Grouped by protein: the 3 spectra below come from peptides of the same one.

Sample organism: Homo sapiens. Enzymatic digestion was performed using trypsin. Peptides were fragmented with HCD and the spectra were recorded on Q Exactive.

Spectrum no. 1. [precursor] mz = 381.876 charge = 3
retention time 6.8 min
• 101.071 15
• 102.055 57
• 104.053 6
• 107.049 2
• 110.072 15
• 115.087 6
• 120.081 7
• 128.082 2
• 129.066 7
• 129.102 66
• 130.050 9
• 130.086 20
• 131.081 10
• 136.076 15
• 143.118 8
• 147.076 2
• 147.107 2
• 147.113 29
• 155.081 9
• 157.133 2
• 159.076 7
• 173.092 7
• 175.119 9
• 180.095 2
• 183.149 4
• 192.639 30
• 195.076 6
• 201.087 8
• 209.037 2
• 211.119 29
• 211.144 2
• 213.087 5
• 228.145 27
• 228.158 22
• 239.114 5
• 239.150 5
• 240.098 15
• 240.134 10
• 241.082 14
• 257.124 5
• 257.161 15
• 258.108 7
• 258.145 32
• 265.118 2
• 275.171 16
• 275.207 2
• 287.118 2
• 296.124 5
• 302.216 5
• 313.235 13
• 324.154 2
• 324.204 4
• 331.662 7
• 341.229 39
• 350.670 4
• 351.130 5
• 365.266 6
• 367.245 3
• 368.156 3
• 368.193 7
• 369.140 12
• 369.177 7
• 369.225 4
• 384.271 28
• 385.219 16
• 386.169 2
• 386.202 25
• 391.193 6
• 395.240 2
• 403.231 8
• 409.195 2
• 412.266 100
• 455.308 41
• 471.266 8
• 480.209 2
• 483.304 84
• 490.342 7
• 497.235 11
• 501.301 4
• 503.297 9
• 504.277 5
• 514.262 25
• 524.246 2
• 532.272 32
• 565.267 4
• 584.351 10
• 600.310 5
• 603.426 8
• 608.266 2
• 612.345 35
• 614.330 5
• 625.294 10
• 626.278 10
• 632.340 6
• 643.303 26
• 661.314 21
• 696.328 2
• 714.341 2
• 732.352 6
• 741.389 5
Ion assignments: 412.266 [b4] | 483.304 [b5] | 129.102 [y1-H2O] | 102.055 [imm. E] | 455.308 [a5] | 341.229 [b3] | 612.345 [b6] | 258.145 [y2-NH3] | 532.272 [y4] | 147.113 [y1] | 211.119 [b2-NH3] | 384.271 [a4] | 228.145 [b2] | 643.303 [y5-H2O] | 514.262 [y4-H2O] | 386.202 [y3-NH3] | 661.314 [y5] | 130.086 [y1-NH3] | 275.171 [y2] | 385.219 [y3-H2O] | 101.071 [imm. Q] | 240.098 [internal EQ-H2O] | 257.161 [y2-H2O] | 313.235 [a3] | 584.351 [a6] | 403.231 [y3] | 201.087 [internal AE] | 173.092 [internal AE-CO] | 258.108 [internal EQ] | 732.352 [y6] | 257.124 [internal QQ] | 741.389 [b7] | 324.204 [b3-NH3] | 368.156 [internal EQQ-H2O] | 395.240 [b4-NH3] | 714.341 [y6-H2O] | 386.169 [internal EQQ]
First choice: ARLAAEEQQK (prob. 99%)

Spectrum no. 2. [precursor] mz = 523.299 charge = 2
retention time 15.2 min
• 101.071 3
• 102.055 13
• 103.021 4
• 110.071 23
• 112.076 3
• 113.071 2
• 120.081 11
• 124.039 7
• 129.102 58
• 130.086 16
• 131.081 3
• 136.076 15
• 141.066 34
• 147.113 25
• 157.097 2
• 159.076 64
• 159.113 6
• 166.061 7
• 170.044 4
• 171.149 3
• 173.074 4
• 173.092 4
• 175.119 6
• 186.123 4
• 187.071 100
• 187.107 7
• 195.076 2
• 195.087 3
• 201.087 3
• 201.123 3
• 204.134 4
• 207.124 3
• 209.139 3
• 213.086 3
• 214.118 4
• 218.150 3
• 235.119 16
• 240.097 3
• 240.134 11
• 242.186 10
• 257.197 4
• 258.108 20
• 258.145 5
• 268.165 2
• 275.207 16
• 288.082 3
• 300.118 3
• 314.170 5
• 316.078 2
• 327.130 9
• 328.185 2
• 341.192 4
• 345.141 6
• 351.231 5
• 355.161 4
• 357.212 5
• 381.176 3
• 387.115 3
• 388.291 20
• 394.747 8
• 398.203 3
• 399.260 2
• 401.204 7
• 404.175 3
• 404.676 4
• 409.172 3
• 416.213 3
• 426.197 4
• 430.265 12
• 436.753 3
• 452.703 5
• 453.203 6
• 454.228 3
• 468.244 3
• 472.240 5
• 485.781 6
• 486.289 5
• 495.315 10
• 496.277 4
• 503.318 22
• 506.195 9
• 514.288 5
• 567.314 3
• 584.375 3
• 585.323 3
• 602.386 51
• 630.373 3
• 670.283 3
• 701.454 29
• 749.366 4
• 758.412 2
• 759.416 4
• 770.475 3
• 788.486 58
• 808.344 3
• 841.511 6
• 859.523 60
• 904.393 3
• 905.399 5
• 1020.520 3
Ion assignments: 187.071 [b2] | 159.076 [a2] | 859.523 [y8] | 129.102 [y1-H2O] | 788.486 [y7] | 602.386 [y5] | 701.454 [y6] | 147.113 [y1] | 503.318 [y4] | 258.108 [b3] | 388.291 [y3] | 275.207 [y2] | 130.086 [y1-NH3] | 102.055 [imm. E] | 430.265 [y8^2] | 240.134 [internal ASV-H2O] | 242.186 [internal LK] | 327.130 [b4-H2O] | 394.747 [y7^2] | 401.204 [internal SVVD] | 187.107 [internal SV] | 841.511 [y8-H2O] | 159.113 [internal SV-CO] | 485.781 [y9-H2O^2] | 345.141 [b4] | 514.288 [prec-H2O^2] | 258.145 [internal ASV] | 314.170 [internal VVD] | 351.231 [y6^2] | 357.212 [internal DLK] | 486.289 [y4-NH3] | 173.092 [internal EA-CO] | 426.197 [b5-H2O] | 257.197 [y2-H2O] | 201.087 [internal EA] | 584.375 [y5-H2O] | 240.097 [b3-H2O] | 770.475 [y7-H2O] | 328.185 [internal VDL]
First choice: GEASVVDLKK (prob. 99%)

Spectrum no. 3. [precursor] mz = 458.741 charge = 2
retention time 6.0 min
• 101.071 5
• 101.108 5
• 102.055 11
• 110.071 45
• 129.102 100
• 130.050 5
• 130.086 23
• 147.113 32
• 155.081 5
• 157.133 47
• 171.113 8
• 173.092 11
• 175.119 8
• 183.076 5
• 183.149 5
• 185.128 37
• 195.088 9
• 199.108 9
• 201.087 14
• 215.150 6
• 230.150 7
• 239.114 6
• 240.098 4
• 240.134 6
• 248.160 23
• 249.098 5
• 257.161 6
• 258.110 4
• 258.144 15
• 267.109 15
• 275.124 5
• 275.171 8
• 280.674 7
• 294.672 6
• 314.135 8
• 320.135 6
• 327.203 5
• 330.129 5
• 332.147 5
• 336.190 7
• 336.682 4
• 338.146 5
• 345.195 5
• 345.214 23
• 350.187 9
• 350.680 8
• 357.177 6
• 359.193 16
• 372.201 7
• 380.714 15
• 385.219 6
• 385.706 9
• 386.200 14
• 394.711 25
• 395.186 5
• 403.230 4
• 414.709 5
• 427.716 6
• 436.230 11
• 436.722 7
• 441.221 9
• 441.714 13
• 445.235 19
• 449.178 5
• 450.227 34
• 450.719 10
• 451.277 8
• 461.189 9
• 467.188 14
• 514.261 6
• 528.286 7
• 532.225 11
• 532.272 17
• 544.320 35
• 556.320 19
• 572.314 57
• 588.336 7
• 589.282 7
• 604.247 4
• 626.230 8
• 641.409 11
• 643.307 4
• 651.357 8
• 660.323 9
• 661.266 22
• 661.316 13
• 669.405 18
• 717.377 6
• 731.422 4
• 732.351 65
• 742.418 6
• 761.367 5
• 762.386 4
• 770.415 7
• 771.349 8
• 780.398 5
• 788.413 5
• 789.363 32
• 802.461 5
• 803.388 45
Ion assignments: 129.102 [y1-H2O] | 732.351 [y6] | 157.133 [a2] | 803.388 [y7] | 185.128 [b2] | 450.227 [prec-NH3^2] | 147.113 [y1] | 130.086 [y1-NH3] | 532.272 [y4] | 258.144 [y2-NH3] | 386.200 [y3-NH3] | 661.316 [y5] | 102.055 [imm. E] | 275.171 [y2] | 514.261 [y4-H2O] | 385.219 [y3-H2O] | 257.161 [y2-H2O] | 101.071 [imm. Q] | 330.129 [internal AEE] | 101.108 [imm. K] | 643.307 [y5-H2O] | 403.230 [y3]
First choice: LAAEEQQK (prob. 99%)

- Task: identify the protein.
  Dual specificity calcium/calmodulin-dependent 3',5'-cyclic nucleotide phosphodiesterase 1C (PDE1C, Q14123).

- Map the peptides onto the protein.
  GEASVVDLKK (54-63), ARLAAEEQQK (539-548), LAAEEQQK (541-548).

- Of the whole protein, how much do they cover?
  The peptides cover 20 of the 709 residues, i.e. 3%.